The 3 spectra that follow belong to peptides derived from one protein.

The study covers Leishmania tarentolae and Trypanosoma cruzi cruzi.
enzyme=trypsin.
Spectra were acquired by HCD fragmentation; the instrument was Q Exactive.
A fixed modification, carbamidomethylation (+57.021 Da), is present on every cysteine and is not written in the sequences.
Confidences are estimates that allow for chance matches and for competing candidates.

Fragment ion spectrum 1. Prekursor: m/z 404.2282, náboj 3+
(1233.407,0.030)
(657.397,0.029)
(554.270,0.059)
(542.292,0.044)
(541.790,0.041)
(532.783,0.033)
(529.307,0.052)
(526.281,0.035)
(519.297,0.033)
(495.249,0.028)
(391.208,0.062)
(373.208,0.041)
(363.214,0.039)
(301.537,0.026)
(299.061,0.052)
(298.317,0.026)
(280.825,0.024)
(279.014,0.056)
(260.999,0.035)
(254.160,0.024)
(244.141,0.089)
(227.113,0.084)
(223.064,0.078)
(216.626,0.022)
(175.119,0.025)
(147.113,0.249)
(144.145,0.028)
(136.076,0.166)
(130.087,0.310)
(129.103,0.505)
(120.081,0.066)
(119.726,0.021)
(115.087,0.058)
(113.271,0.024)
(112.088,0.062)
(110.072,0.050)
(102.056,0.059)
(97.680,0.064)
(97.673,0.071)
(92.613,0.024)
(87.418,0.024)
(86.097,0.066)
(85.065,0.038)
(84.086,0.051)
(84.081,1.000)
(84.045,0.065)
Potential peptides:
  SRFYKRPEK, 0.99
Marked peaks:
147.113 y1 +K
373.208 y3 +PE
529.307 y4 +R
657.397 y5 +K
244.141 b2 +SR
391.208 b3 +F
554.270 b4 +Y
532.783 b8^2+
129.103 y1-H2O
130.087 y1-NH3
227.113 b2-NH3
363.214 a3
84.045 imm E-H2O
84.081 imm K-NH3
102.056 imm E
112.088 imm R-NH3
120.081 imm F
136.076 imm Y

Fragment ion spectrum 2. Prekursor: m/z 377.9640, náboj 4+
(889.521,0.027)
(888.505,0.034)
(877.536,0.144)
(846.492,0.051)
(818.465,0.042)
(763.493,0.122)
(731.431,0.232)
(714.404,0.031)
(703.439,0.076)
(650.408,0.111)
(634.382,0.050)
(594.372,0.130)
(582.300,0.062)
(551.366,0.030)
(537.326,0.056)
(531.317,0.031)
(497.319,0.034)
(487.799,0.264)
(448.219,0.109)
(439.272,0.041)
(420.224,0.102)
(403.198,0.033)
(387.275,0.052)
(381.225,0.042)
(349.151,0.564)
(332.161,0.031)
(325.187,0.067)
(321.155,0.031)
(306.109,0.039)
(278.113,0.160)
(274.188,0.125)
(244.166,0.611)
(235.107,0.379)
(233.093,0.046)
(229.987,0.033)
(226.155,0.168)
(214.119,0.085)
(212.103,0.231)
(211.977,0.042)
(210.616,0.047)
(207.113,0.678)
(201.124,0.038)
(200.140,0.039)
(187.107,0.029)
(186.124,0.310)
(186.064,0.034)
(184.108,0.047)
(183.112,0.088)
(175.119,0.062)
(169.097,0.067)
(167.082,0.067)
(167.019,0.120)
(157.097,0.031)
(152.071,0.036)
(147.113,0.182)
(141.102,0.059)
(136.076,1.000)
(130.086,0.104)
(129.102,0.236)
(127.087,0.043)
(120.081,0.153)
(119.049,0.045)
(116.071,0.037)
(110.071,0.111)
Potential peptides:
  AYNVSPNLLRHPK, 0.99
Marked peaks:
147.113 y1 +K
244.166 y2 +P
381.225 y3 +H
537.326 y4 +R
650.408 y5 +L
763.493 y6 +L
877.536 y7 +N
439.272 y7^2+
487.799 y8^2+ +P
531.317 y9^2+ +S
235.107 b2 +AY
349.151 b3 +N
448.219 b4 +V
129.102 y1-H2O
130.086 y1-NH3
226.155 y2-H2O
207.113 a2
321.155 a3
420.224 a4
169.097 internal VS-H2O
184.108 internal PN-CO
186.124 internal NV-CO
187.107 internal VS
212.103 internal PN
214.119 internal NV
278.113 internal YN
325.187 internal PNL
497.319 internal NLLR
594.372 internal PNLLR
731.431 internal PNLLRH
110.071 imm H
136.076 imm Y

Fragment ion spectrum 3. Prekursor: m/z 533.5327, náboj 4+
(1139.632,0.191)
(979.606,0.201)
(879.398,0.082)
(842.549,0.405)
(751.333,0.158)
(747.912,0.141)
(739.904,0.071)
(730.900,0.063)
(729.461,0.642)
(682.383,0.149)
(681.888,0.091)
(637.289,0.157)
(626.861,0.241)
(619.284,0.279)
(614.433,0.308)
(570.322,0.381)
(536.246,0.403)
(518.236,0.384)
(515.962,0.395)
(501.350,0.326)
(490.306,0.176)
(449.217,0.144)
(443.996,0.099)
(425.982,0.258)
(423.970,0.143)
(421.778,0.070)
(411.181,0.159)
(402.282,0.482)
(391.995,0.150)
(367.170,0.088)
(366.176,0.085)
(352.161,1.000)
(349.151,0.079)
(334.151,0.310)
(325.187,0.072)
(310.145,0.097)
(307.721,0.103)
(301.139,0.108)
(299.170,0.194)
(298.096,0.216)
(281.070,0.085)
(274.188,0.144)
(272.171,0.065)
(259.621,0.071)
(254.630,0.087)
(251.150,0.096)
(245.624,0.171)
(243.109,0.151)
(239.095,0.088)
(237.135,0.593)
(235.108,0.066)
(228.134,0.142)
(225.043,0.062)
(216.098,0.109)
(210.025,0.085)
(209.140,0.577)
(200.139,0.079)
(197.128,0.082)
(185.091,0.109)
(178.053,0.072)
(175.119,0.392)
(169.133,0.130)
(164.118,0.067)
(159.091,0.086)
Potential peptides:
  HVDPSTNQLCHLDIVKVR, 0.99
Marked peaks:
175.119 y1 +R
274.188 y2 +V
402.282 y3 +K
501.350 y4 +V
614.433 y5 +I
307.721 y5^2+
729.461 y6 +D
842.549 y7 +L
421.778 y7^2+
979.606 y8 +H
490.306 y8^2+
1139.632 y9 +C
570.322 y9^2+
626.861 y10^2+ +L
747.912 y12^2+ +NQ
237.135 b2 +HV
352.161 b3 +D
449.217 b4 +P
536.246 b5 +S
637.289 b6 +T
751.333 b7 +N
879.398 b8 +Q
681.888 y11-H2O^2+
682.383 y11-NH3^2+
334.151 b3-H2O
518.236 b5-H2O
259.621 b5-H2O^2+
619.284 b6-H2O
310.145 b6-H2O^2+
367.170 b7-H2O^2+
209.140 a2
185.091 internal PS
216.098 internal TN
243.109 internal NQ
251.150 internal HL
298.096 internal CH
366.176 internal HLD
411.181 internal LCH

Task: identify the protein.
KOW domain-containing protein (LtaPh_2517100, A0A640KIY1, Leishmania tarentolae).

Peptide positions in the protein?
SRFYKRPEK (9-17), AYNVSPNLLRHPK (21-33), HVDPSTNQLCHLDIVKVR (177-194).

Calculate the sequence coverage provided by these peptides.
40 of its 293 residues (14%).